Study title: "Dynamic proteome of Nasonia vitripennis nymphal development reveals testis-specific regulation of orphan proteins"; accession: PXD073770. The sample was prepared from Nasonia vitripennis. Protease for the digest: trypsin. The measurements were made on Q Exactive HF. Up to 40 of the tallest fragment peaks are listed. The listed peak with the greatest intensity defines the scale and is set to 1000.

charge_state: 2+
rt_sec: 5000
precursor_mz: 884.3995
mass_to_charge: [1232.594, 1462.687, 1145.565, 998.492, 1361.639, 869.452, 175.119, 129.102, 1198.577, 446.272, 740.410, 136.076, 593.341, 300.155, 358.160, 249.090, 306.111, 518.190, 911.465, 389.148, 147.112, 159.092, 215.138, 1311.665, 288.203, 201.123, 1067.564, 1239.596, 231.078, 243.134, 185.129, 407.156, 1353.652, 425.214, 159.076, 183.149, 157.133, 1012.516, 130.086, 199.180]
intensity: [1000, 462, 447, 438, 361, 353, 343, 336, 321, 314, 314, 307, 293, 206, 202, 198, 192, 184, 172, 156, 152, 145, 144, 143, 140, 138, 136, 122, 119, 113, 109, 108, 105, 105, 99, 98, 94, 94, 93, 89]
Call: SAM(ox)TESFEEFFGTLR
Chance of being right: 0.99
Modifications: oxidation on M3
Calculated monoisotopic mass: 1766.7822 Da
Precursor mass error: +1.3 ppm
Share of listed intensity explained: 63%
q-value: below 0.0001
Fragment matches:
y10	1232.59
y12	1462.69
y9	1145.57
y8	998.49
y11	1361.64
y7	869.45
y1	175.12
y4	446.27
y6	740.41
y5	593.34
internal-M(ox)T	249.09
b3	306.11
b5-H2O	518.19
b4-H2O	389.15
internal-TL	215.14
y2	288.20
internal-M(ox)T-H2O	231.08
b4	407.16
b2	159.08